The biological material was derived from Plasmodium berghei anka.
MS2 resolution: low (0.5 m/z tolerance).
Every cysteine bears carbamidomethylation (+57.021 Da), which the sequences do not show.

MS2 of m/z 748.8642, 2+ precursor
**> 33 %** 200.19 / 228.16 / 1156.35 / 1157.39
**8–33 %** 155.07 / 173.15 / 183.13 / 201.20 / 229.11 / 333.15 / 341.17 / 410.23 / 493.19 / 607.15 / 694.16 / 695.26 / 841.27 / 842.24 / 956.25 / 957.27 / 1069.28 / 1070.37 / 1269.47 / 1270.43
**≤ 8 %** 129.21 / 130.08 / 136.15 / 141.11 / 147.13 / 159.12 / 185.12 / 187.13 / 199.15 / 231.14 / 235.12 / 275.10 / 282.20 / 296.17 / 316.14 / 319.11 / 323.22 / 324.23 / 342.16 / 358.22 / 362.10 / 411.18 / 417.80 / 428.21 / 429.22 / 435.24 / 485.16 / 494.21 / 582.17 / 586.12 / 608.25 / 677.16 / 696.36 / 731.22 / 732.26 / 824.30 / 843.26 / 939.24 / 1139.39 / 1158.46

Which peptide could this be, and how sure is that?
1. NLISIDFSNCWK - high, 99%

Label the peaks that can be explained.
y1 = 147.13 | W immonium = 159.12 | a2 = 200.19 | b2 = 228.16 | y2-NH3 = 316.14 | b3-H2O = 323.22 | b3-NH3 = 324.23 | y2 = 333.15 | b3 = 341.17 | b4-H2O = 410.23 | b4 = 428.21 | y3 = 493.19 | y3 M+1 = 494.21 | y4 = 607.15 | y4 M+1 = 608.25 | y5-NH3 = 677.16 | y5 = 694.16 | y5 M+1 = 695.26 | y6-NH3 = 824.30 | y6 = 841.27 | y6 M+1 = 842.24 | y7-NH3 = 939.24 | y7 = 956.25 | y7 M+1 = 957.27 | y8 = 1069.28 | y8 M+1 = 1070.37 | y9-NH3 = 1139.39 | y9 = 1156.35 | y9 M+1 = 1157.39 | y10 = 1269.47 | y10 M+1 = 1270.43

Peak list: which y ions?
y1, y2, y3, y4, y5, y6, y7, y8, y9 and y10.

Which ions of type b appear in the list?
b2, b3 and b4.

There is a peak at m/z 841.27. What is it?
m/z 841.27 = y6; the last 6 residues (FSNCWK), charge 1+.